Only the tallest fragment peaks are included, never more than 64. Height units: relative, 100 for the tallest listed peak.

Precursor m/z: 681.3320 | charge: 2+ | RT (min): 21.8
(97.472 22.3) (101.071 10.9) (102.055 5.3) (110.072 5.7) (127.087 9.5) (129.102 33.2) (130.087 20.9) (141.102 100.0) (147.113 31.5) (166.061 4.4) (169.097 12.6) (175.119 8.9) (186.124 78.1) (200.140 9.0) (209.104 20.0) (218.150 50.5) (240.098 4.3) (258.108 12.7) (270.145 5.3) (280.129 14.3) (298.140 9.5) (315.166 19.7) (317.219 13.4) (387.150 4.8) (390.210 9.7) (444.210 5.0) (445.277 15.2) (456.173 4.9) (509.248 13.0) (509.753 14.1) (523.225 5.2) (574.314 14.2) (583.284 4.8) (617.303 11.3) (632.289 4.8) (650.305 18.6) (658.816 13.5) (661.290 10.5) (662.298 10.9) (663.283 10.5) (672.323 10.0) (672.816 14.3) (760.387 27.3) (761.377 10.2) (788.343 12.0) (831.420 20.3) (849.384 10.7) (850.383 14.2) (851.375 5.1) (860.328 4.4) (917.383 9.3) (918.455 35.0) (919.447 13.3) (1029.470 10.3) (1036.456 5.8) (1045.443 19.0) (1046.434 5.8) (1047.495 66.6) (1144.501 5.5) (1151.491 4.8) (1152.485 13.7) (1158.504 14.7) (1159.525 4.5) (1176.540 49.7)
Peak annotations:
Q immonium: 101.071
E immonium: 102.055
y1-H2O: 129.102
y1-NH3: 130.087
y1: 147.113
b1: 186.124
y2-H2O: 200.140
y2: 218.150
int. EQ-H2O: 240.098
int. EQ: 258.108
b2-NH3: 298.140
b2: 315.166
y3: 317.219
int. EEQ: 387.150
b3: 444.210
y4: 445.277
b9++: 523.225
y5: 574.314
prec-H2O++: 672.323
prec-NH3++: 672.816
y7: 760.387
b7: 788.343
y8: 831.420
b8: 917.383
y9: 918.455
b9: 1045.443
y10: 1047.495
y11: 1176.540
Best hit: [+57.0215]-KEESAGEEQVAK
Estimated confidence: 70%
Competing matches: K[+57.0215]EESAGEEQVAK (confidence 20%)
The peaks do not settle the modification site.
Protein match: Neurofilament light polypeptide (Nefl, P08551)
Organism: Mus musculus
Precursor neutral mass: 1360.649 Da

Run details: The analysed material came from Mus musculus. Recorded for this sample: genotype: wild type. Enzyme: trypsin. MS/MS on Q Exactive Plus, fragmentation by HCD.